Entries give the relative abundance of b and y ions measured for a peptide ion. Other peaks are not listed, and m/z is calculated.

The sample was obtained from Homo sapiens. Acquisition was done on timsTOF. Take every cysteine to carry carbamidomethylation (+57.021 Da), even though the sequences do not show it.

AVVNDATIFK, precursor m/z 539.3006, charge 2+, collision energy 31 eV
270.1812 35 b3
294.1812 27 y2
407.2653 42 y3
499.2511 28 b5
508.3130 72 y4
579.3501 21 y5
671.3359 16 b7
694.3770 66 y6
808.4199 91 y7
907.4883 100 y8
931.4883 29 b9
1006.5568 24 y9

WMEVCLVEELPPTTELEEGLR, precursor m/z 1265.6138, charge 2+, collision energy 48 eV
603.3097 77 y5
819.3528 56 b6
918.4212 88 b7
1047.4637 71 b8
1144.5845 100 y10
1176.5063 48 b9
1241.6372 69 y11
1289.5905 66 b10
1386.6432 29 b11
1483.7639 40 y13

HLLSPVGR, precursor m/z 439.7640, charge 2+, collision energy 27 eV
251.1503 37 b2
428.2616 33 y4
451.2664 42 b4
515.2936 35 y5
628.3777 100 y6
741.4617 38 y7

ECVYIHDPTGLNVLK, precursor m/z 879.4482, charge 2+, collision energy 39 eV
389.1489 100 b3
552.2123 46 b4
643.4138 28 y6
802.3552 32 b6
841.5142 56 y8
917.3822 28 b7
956.5411 25 y9
1093.6000 32 y10
1206.6841 24 y11
1285.5881 47 b11
1369.7474 55 y12

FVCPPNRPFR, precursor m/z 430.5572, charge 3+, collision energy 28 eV
393.7221 36 y6(2+)
407.1747 31 b3
419.2401 28 y3
442.2485 100 y7(2+)
504.2275 10 b4
522.2638 70 y8(2+)
571.7980 40 y9(2+)
575.3412 26 y4
689.3842 18 y5
786.4370 49 y6
883.4897 28 y7

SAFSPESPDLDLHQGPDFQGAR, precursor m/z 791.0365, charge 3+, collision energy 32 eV
306.1448 51 b3
393.1768 72 b4
578.3045 81 y5
613.3073 69 y11(2+)
784.8762 38 y14(2+)
791.3626 100 b15(2+)
833.4026 61 y15(2+)
989.9663 38 y18(2+)
1033.4823 86 y19(2+)
1034.9659 64 b19(2+)
1107.0165 40 y20(2+)
1225.6073 30 y11
1259.5790 31 b12